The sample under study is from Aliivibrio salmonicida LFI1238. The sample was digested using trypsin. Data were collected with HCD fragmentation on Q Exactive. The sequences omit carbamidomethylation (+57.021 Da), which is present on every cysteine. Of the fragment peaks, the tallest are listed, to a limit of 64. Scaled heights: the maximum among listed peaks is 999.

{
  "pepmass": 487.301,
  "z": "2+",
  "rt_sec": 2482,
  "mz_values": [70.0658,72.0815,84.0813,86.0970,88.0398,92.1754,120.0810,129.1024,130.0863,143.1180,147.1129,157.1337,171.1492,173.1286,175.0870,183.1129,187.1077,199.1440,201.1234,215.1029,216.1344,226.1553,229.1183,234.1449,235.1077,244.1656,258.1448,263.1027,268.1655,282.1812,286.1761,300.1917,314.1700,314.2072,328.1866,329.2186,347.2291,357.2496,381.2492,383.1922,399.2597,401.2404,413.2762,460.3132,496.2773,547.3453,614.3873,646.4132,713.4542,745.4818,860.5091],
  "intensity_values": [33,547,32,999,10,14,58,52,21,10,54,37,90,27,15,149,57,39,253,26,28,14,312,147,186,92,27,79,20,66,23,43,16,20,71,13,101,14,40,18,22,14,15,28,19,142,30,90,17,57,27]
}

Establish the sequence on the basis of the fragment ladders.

Precursor (2+) at m/z 487.301: neutral mass 972.587 Da.

The y series goes from the C-terminus, and its starting value is water plus a proton (19.018):
y1 147.1129: +128.0951 = K
y2 234.1449: +87.0320 = S
y3 347.2291: +113.0842 = L/I
y4 460.3132: +113.0841 = L/I
y5 547.3453: +87.0321 = S
y6 646.4132: +99.0679 = V
y7 745.4818: +99.0686 = V
y8 860.5091: +115.0273 = D
Gap from the last y ion to MH+: 113.09 = L/I

b ladder, read from the N-terminal end, beginning with a proton (1.007):
b2 229.1183: +228.1110 = perhaps D + L/I, or E + V, or M + P (order unknown)
b3 328.1866: +99.0683 = V

Spectrum assigned to LDVVSILSK (calc. 972.586 Da). The steps do not tell L from I, so the letters chosen there are not shown by the ladders.

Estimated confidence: near certain
Ions assigned:
  147.11 y1+
  234.14 y2+
  347.23 y3+
  460.31 y4+
  547.35 y5+
  646.41 y6+
  745.48 y7+
  860.51 y8+
  229.12 b2+
  328.19 b3+
  129.10 y1-H2O+
  130.09 y1-NH3+
  216.13 y2-H2O+
  329.22 y3-H2O+
  496.28 b5-H2O+
  201.12 a2+
  300.19 a3+
  171.15 VV-CO internal
  187.11 VS internal
  199.14 VV internal
  215.10 DV internal
  268.17 VVS-H2O internal
  286.18 VVS internal
  314.17 DVV internal
  314.21 SIL internal
  399.26 VVSI internal
  401.24 SILS internal
  413.28 VSIL internal
  72.08 imm V
  84.08 imm K-NH3
  86.10 imm L/I
  88.04 imm D